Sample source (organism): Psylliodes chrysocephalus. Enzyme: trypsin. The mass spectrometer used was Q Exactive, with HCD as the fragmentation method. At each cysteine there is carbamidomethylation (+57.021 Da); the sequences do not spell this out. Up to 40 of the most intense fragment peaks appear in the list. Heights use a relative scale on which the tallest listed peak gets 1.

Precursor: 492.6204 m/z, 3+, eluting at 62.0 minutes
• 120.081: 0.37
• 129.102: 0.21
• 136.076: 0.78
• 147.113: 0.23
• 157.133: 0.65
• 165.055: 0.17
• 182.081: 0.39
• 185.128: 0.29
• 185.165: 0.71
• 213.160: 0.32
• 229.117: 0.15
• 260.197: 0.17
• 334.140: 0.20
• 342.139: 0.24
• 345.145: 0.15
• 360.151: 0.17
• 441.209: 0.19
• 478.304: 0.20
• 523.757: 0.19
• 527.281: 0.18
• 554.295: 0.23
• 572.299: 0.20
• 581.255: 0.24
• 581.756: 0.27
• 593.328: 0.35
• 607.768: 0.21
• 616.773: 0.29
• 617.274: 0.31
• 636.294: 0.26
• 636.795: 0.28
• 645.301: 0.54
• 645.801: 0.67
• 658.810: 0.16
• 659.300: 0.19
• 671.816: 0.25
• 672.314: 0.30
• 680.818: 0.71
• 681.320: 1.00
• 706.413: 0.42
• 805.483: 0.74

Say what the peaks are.
mz,ion
147.113,y1+ +K
260.197,y2+ +I
478.304,y4+ +AF
593.328,y5+ +D
706.413,y6+ +I
805.483,y7+ +V
213.160,b2+ +VI
572.299,b6+
129.102,y1-H2O+
554.295,b6-H2O+
185.165,a2+
334.140,int(DAF)
360.151,int(SGNT)
120.081,F immonium

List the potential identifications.
VISGNTVVIDAFIK
Estimated confidence: 99%
Next best: n/a

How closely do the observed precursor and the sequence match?
The error is -0.1 ppm relative to the theoretical m/z of 492.6205.

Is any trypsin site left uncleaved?
None.